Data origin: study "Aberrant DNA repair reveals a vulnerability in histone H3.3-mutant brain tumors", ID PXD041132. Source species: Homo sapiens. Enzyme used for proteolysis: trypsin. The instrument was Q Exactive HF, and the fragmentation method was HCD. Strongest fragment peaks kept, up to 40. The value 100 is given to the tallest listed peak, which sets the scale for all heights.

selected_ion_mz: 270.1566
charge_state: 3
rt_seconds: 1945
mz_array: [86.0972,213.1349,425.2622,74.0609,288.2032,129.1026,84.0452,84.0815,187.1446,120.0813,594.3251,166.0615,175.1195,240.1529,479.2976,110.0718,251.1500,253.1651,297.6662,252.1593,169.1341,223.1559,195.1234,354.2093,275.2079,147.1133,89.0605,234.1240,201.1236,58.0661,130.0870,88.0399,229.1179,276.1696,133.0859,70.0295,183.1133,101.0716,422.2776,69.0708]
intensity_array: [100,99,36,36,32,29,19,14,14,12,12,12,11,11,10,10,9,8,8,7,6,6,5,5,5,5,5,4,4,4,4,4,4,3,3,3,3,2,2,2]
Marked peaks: 147.11 -> y1 +K, 74.06 -> y1^2+, 275.21 -> y2 +K, 422.28 -> y3 +F, 479.30 -> y4 +G, 240.15 -> y4^2+, 594.33 -> y5 +D, 297.67 -> y5^2+, 354.21 -> y6^2+ +L, 129.10 -> y1-H2O, 130.09 -> y1-NH3, 187.14 -> a2, 84.08 -> Imm-K-NH3, 86.10 -> Imm-L/I, 88.04 -> Imm-D, 120.08 -> Imm-F
Candidate: TLDGFKK
Match confidence: firm
Theoretical neutral mass: 807.4491 Da
Precursor mass error: -1.3 ppm
Matched intensity: 48%
From protein: Protein disulfide-isomerase (P4HB, P07237)
Location: 462-468
Protein's organism: Homo sapiens
Order not fixed by the main ion series: none